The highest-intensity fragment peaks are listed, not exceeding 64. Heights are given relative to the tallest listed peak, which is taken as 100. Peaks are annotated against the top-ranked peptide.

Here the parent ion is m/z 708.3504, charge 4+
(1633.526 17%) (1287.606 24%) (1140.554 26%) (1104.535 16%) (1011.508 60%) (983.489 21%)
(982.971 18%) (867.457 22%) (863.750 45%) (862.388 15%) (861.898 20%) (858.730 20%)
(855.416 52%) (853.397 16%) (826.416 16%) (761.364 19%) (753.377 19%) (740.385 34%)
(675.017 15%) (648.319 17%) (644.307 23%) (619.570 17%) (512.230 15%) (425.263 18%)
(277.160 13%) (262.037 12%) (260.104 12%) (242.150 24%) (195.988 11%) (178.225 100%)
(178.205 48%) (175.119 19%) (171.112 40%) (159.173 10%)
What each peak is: y1 175.119 | y3 425.263 | y5 740.385 | y6 855.416 | y8 1011.508 | y9 1140.554 | y10 1287.606 | y10 2+ 644.307 | y12 2+ 761.364 | y14 2+ 861.898 | y15 2+ 982.971 | y21 3+ 863.750 | b2 171.112 | b3 242.150 | b8 753.377 | y14-NH3 2+ 853.397
Peptide candidates:
* IGAPGVEEIK[+114.0429]SNSFFEGVDWEHIR (confidence 99%)
Formula: C127H188N34O40 | Theoretical neutral mass: 2829.3722 Da | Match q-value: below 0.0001 | Source protein: Serine/threonine-protein kinase 38 (STK38, Q15208) | Residues: 368-391 | Residues whose order the peaks leave open: I1-G2, P4-E8, S11-N12, S13-F14, G17-V18, W20-E21, H22-I23

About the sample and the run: Sample: Homo sapiens. Sample details: strain: HEK293T; material: cells; genotype: mysterin RZ finger mutant (H4509A) overexpression; extract: K-ε-GG ubiquitin remnant peptide enrichment. The protein sample was treated with trypsin for digestion. Data were collected with HCD fragmentation on Orbitrap Fusion Lumos.